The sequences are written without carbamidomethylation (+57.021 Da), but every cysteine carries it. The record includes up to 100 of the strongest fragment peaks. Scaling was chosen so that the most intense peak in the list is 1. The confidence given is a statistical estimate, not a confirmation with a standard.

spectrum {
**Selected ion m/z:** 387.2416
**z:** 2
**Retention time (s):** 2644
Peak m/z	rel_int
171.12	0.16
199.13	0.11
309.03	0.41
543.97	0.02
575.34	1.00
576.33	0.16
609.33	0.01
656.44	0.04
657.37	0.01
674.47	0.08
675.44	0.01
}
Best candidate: VVSEVIK, 0.90
Molecular formula: C35H64N8O11
Calculated monoisotopic mass: 772.4695 Da
Mass error: -1.0 ppm
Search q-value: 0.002
Residues whose order the peaks leave open: S3-K7
Fragment assignments:
575.34  y5
576.33  y5 isotope
171.12  a2
199.13  b2
674.47  y6
656.44  y6-H2O
675.44  y6 isotope
609.33  b6-H2O

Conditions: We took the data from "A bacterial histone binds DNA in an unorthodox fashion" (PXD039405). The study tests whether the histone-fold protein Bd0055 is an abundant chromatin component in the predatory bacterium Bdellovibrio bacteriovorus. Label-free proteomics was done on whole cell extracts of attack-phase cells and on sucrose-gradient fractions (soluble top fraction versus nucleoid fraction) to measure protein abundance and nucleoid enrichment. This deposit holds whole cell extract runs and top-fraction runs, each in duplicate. Recorded for this sample: organism: Bdellovibrio bacteriovorus; material: cells; extract: sucrose gradient top fraction (soluble cytosolic proteins); method: LTQ Orbitrap Velos, CID, 120 min stepped gradient. Proteins were digested with trypsin. The technique used to fragment the peptides was CID. Expect fragment mass errors of up to 0.5 m/z.